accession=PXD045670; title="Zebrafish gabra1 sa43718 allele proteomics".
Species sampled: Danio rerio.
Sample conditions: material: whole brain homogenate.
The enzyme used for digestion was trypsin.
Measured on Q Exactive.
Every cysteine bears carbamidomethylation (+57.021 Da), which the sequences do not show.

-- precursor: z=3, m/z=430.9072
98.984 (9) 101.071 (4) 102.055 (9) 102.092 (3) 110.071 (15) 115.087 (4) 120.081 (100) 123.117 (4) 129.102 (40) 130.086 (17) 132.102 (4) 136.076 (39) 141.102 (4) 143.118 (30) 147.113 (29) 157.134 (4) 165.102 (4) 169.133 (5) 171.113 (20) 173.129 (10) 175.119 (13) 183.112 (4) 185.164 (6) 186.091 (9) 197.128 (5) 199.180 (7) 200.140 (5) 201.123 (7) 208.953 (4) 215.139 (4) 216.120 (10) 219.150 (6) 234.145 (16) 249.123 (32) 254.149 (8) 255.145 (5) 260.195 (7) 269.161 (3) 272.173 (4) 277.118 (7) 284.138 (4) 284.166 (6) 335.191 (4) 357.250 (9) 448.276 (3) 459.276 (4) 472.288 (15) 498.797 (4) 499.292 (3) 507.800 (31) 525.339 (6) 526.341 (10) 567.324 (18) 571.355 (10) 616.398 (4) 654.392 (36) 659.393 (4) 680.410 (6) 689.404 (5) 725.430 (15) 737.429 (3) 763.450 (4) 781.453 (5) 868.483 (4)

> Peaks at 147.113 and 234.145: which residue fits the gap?
Gap of 87.032 observed, consistent with residue mass 87.032 for serine (S).

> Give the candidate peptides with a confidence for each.
FEPVRVDITSK (99%)

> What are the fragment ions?
147.113	y1
234.145	y2
335.191	y3
448.276	y4
459.276	y8^2+
507.800	y9^2+
277.118	b2
129.102	y1-18
130.086	y1-17
498.797	y9-18^2+
499.292	y9-17^2+
249.123	a2
567.324	internal-PVRVD
680.410	internal-PVRVDI
102.055	imm E
120.081	imm F